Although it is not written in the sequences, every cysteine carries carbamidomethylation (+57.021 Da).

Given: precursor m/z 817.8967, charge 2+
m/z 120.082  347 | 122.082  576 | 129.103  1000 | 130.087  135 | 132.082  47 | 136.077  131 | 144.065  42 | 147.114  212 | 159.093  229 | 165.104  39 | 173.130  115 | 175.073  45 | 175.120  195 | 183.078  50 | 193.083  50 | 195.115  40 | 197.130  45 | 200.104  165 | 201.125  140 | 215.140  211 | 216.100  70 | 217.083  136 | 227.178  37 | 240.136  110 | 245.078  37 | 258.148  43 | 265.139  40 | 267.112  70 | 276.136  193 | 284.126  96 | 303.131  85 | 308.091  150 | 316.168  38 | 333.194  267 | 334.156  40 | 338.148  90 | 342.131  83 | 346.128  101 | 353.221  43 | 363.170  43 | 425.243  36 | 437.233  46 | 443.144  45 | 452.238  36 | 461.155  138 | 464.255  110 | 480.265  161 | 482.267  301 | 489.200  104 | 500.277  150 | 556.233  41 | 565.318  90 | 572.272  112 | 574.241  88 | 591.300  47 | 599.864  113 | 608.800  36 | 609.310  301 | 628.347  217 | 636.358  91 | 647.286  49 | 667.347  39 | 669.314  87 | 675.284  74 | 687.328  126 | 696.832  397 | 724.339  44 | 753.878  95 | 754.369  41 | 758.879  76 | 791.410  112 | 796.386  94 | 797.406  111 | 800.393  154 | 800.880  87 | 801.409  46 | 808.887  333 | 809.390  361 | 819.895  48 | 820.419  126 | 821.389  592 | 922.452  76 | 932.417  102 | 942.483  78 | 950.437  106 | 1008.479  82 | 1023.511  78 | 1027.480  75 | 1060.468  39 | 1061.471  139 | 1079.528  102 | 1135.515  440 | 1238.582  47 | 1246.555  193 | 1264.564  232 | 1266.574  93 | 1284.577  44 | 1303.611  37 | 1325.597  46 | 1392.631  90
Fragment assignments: 120.082: imm(F); 129.103: y1-H2O; 130.087: y1-NH3; 147.114: y1; 159.093: imm(W); 215.140: a2; 217.083: internal DE-CO; 240.136: internal KE-H2O; 245.078: internal DE; 258.148: internal KE; 316.168: y2-NH3; 333.194: y2; 334.156: internal FW; 342.131: internal EPD; 353.221: b3-H2O; 480.265: y3; 482.267: b4-H2O; 489.200: internal PDEF; 500.277: b4; 591.300: y4-H2O; 609.310: y4; 667.347: b6-H2O; 675.284: internal PDEFW; 696.832: y11^2; 724.339: y5; 796.386: b7-H2O; 808.887: p-H2O^2; 809.390: p-NH3^2; 821.389: y6; 932.417: y7-H2O; 950.437: y7; 1008.479: b9-H2O; 1061.471: y8-NH3; 1135.515: y9; 1246.555: y10-H2O; 1264.564: y10; 1284.577: b11-H2O
Best candidate: EIKEGQEPDEFWK - firm, 99%
Calculated mass: 1633.7624 Da
Share of listed intensity explained: 56%
Bonds covered: 10 of 12
Stretches of unproven order: E1-I2, G5-Q6

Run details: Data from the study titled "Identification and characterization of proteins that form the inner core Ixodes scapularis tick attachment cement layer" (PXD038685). Organisms in this study: Ixodes scapularis and Oryctolagus cuniculus. Experimental condition: extract: urea protein extract, trypsin digest. The sample was digested using trypsin. Measurements were performed with Q Exactive HF as the instrument.